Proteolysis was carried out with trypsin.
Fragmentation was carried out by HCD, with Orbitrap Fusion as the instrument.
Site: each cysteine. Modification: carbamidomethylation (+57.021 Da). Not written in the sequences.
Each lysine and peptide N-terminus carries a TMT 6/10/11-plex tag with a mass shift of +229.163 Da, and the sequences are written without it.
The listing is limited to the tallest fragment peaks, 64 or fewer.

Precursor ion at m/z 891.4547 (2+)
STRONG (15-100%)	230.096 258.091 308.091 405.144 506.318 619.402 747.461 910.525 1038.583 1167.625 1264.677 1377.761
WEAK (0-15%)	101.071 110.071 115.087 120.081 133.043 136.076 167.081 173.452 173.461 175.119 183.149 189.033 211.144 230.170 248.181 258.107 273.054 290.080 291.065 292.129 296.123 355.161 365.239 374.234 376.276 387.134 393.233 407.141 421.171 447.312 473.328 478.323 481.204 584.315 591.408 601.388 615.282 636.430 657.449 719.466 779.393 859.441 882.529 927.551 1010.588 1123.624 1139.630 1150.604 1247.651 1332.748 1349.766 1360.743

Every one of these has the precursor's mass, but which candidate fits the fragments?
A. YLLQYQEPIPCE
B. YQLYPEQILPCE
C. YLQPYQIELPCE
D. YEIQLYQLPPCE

The answer is YLLQYQEPIPCE, option A.

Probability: 0.99
Peak annotations: 101.07 Q immonium, 133.04 C(cam) immonium, 136.08 Y immonium, 183.15 internal PI-28, 211.14 internal PI, 230.10 internal PC-28, 230.17 whole tag, 258.09 internal PC, 258.11 internal QE, 290.08 y2-18, 292.13 internal QY, 308.09 y2, 355.16 internal QEP, 365.24 a1, 387.13 y3-18, 393.23 b1, 405.14 y3, 421.17 internal YQE, 478.32 a2, 506.32 b2, 591.41 a3, 601.39 b3-18, 615.28 y5, 619.40 b3, 719.47 a4, 747.46 b4, 882.53 a5, 910.53 b5, 1010.59 a6, 1038.58 b6, 1139.63 a7, 1150.60 b7-17, 1167.63 b7, 1247.65 b8-17, 1264.68 b8, 1349.77 a9, 1360.74 b9-17, 1377.76 b9